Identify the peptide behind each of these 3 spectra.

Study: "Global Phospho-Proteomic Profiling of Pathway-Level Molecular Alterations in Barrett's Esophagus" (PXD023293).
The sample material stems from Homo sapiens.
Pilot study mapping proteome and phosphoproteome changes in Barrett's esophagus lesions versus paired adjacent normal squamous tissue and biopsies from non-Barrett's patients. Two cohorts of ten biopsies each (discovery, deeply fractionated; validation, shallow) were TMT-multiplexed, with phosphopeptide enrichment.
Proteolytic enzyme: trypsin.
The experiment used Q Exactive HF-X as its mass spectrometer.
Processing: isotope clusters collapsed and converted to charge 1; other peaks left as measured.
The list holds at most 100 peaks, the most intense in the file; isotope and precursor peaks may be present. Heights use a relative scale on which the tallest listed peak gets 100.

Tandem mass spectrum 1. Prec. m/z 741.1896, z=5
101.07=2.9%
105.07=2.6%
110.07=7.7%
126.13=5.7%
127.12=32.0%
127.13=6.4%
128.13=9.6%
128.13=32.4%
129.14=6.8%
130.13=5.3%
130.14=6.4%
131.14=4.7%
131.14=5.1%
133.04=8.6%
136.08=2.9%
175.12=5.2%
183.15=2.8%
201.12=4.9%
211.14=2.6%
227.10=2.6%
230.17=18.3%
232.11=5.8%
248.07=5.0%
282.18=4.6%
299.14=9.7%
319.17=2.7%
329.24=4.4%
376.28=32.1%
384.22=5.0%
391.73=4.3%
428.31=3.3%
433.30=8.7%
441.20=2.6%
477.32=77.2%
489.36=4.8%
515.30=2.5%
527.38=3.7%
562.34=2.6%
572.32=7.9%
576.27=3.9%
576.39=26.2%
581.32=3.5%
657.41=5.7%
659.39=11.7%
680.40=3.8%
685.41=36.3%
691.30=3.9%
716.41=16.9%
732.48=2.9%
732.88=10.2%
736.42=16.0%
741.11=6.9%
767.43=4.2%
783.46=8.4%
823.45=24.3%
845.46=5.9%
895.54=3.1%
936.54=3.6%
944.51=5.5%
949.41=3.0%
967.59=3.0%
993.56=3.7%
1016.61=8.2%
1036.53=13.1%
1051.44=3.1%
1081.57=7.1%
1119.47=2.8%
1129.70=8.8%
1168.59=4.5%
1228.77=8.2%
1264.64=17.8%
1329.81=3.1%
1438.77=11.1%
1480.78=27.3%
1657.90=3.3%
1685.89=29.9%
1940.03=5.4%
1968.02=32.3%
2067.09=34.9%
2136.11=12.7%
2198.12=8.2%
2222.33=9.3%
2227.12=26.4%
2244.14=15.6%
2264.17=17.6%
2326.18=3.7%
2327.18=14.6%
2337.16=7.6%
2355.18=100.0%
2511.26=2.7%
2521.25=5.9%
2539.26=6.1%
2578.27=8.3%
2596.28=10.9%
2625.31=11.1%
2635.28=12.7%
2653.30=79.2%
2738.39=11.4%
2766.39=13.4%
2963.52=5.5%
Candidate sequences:
  [+229.1629]-VVVC[+57.0215]QEHSC[+57.0215]K[+229.1629]PGQVC[+57.0215]QPSGGILSC[+57.0215]VTK[+229.1629] | confident
Precursor error: -0.4 ppm
Peak annotations: 101.07 -> imm Q, 110.07 -> imm H, 126.13 -> tag reporter, 127.12 -> tag reporter, 127.13 -> tag reporter, 128.13 -> tag reporter, 128.13 -> tag reporter, 129.14 -> tag reporter, 130.13 -> tag reporter, 130.14 -> tag reporter, 131.14 -> tag reporter, 131.14 -> tag reporter, 133.04 -> imm C(cam), 201.12 -> int(LS), 230.17 -> intact tag, 248.07 -> int(SC[+57.0215]), 299.14 -> int(PSGG), 329.24 -> b(1), 376.28 -> y(1), 428.31 -> b(2), 477.32 -> y(2), 527.38 -> b(3), 576.39 -> y(3), 736.42 -> y(4), 823.45 -> y(5), 845.46 -> y(19) 3+, 936.54 -> y(6), 944.51 -> b(6), 1081.57 -> b(7), 1168.59 -> b(8), 1657.90 -> a(10), 1685.89 -> b(10), 1940.03 -> a(13), 1968.02 -> b(13), 2067.09 -> b(14), 2227.12 -> b(15), 2327.18 -> a(16), 2337.16 -> b(16)-H2O, 2355.18 -> b(16), 2511.26 -> a(18), 2521.25 -> b(18)-H2O, 2539.26 -> b(18), 2578.27 -> b(19)-H2O, 2596.28 -> b(19), 2625.31 -> a(20), 2635.28 -> b(20)-H2O, 2653.30 -> b(20), 2738.39 -> a(21), 2766.39 -> b(21)

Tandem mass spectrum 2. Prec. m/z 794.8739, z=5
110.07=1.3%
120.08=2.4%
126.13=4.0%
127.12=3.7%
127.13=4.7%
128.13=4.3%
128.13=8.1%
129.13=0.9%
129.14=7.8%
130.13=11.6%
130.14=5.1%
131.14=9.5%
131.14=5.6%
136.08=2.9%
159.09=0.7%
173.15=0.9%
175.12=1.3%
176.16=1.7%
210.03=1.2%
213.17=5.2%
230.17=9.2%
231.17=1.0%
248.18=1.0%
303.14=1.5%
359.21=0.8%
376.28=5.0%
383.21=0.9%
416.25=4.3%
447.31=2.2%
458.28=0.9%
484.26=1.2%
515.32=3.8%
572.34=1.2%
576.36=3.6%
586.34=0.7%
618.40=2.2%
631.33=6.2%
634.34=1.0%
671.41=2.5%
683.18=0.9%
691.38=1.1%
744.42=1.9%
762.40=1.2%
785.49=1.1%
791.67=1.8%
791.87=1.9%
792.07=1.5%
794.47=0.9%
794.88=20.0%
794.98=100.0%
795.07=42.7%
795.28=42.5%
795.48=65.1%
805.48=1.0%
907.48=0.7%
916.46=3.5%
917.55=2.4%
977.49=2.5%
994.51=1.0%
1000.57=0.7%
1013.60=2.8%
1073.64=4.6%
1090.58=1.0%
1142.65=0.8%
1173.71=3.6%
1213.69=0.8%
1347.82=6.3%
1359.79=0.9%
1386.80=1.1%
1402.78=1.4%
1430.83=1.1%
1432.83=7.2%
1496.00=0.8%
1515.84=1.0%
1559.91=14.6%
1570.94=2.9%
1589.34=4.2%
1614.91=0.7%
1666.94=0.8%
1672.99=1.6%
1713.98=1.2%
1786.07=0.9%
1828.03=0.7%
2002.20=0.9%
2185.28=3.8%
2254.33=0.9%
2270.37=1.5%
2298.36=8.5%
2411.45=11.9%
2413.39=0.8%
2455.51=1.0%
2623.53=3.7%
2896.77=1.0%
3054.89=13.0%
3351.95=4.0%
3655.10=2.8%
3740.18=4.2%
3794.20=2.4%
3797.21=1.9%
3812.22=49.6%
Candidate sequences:
  [+229.1629]-EVQTNDLK[+229.1629]EVVNK[+229.1629]LIPDSIGK[+229.1629]DIEK[+229.1629] | confident
Precursor error: -1.1 ppm
Peak annotations: 126.13 -> tag reporter, 127.12 -> tag reporter, 127.13 -> tag reporter, 128.13 -> tag reporter, 128.13 -> tag reporter, 129.13 -> tag reporter, 129.14 -> tag reporter, 130.13 -> tag reporter, 130.14 -> tag reporter, 131.14 -> tag reporter, 131.14 -> tag reporter, 230.17 -> intact tag, 231.17 -> intact tag 13C, 359.21 -> b(1), 376.28 -> y(1), 458.28 -> b(2), 586.34 -> b(3), 618.40 -> y(3), 794.88 -> precursor 5+, 795.07 -> precursor 5+ 13C, 795.28 -> precursor 5+ 13C2, 795.48 -> precursor 5+ 13C3, 916.46 -> b(6), 1347.82 -> y(8), 1386.80 -> b(8), 1515.84 -> b(9), 1559.91 -> y(10), 1614.91 -> b(10), 1672.99 -> y(11), 1713.98 -> b(11), 1786.07 -> y(12), 1828.03 -> b(12), 2185.28 -> b(13), 2270.37 -> a(14), 2298.36 -> b(14), 2411.45 -> b(15), 2455.51 -> y(16), 2623.53 -> b(17), 3054.89 -> y(19)

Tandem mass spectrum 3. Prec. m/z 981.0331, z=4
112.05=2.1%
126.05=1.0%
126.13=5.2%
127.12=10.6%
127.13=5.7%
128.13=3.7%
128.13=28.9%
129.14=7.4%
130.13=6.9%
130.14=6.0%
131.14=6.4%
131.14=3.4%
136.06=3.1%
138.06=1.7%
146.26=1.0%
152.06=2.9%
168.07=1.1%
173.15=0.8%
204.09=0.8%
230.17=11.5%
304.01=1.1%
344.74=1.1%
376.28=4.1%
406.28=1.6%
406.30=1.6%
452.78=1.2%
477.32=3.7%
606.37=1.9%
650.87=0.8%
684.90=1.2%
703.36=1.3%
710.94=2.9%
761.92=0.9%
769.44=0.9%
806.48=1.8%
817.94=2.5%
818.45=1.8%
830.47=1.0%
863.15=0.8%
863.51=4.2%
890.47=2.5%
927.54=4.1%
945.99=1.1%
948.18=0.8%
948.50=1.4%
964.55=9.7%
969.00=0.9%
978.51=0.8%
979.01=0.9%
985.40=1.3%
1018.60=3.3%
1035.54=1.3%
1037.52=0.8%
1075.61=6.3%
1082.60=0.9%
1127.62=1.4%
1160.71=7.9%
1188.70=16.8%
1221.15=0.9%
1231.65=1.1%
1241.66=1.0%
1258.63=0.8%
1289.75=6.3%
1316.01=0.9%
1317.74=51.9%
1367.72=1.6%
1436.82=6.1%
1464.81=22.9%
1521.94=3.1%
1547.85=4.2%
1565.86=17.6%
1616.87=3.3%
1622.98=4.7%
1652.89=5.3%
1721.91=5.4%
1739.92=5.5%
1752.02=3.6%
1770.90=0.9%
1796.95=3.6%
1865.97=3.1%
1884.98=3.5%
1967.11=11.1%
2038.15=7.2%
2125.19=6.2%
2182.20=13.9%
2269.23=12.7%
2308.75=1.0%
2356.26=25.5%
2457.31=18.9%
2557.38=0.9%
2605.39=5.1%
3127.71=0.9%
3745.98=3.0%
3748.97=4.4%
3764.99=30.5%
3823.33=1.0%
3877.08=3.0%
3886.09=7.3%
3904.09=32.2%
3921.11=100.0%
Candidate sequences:
  [+229.1629]-TK[+229.1629]SENGLEFTSSGSANTETTK[+229.1629]VTGSLETK[+229.1629] | confident
Precursor error: -0.1 ppm
Peak annotations: 126.13 -> tag reporter, 127.12 -> tag reporter, 127.13 -> tag reporter, 128.13 -> tag reporter, 128.13 -> tag reporter, 129.14 -> tag reporter, 130.13 -> tag reporter, 130.14 -> tag reporter, 131.14 -> tag reporter, 131.14 -> tag reporter, 230.17 -> intact tag, 344.74 -> b(2) 2+, 376.28 -> y(1), 452.78 -> b(4) 2+, 477.32 -> y(2), 606.37 -> y(3), 710.94 -> y(9) 2+, 806.48 -> y(5), 817.94 -> b(11)-H2O 2+, 818.45 -> b(11)-H2O 2+ 13C, 863.51 -> y(6), 890.47 -> b(13)-NH3 2+, 964.55 -> y(7), 969.00 -> b(15)-H2O 2+, 1018.60 -> b(5), 1075.61 -> b(6), 1082.60 -> y(17)-H2O 2+, 1160.71 -> a(7), 1188.70 -> b(7), 1289.75 -> a(8), 1317.74 -> b(8), 1436.82 -> a(9), 1464.81 -> b(9), 1521.94 -> y(10), 1547.85 -> b(10)-H2O, 1565.86 -> b(10), 1622.98 -> y(11), 1652.89 -> b(11), 1721.91 -> b(12)-H2O, 1739.92 -> b(12), 1752.02 -> y(12), 1796.95 -> b(13), 1865.97 -> b(14)-H2O, 1967.11 -> y(14), 2038.15 -> y(15), 2125.19 -> y(16), 2182.20 -> y(17), 2269.23 -> y(18), 2356.26 -> y(19), 2457.31 -> y(20), 3921.11 -> precursor